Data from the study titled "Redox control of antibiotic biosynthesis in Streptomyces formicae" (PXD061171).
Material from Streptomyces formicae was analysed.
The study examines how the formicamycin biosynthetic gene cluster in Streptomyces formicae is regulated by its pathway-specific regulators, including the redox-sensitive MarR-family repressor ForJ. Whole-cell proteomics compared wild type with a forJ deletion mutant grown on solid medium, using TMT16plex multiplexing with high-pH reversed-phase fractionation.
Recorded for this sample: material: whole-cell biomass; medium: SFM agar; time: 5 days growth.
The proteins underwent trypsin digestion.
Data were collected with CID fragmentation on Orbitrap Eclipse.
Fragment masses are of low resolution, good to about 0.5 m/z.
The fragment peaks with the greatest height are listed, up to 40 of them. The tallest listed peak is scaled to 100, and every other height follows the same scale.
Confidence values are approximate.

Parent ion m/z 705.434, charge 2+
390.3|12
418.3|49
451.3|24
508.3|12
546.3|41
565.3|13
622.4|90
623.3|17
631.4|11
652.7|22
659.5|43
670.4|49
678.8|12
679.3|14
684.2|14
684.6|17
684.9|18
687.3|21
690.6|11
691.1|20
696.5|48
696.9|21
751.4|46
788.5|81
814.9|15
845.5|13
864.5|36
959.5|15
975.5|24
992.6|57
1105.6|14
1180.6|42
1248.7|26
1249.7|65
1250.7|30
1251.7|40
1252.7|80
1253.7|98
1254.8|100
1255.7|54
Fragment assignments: a1 at 390.3, b1 at 418.3, y1 at 451.3, y2 at 508.3, b2 at 546.3, y3 at 565.3, y4 at 622.4, y4 iso1 at 623.3, a3 at 631.4, b3 at 659.5, precursor-H2O 2+ at 696.5, y5 at 751.4, b4 at 788.5, b5 at 845.5, y6 at 864.5, b7 at 959.5, y7-NH3 at 975.5, y7 at 992.6
Best candidate: [TMTpro]-LQLEGGGK[TMTpro] (confidence 0.99)
Matched intensity: 45%
Backbone bonds with an ion: 7 of 7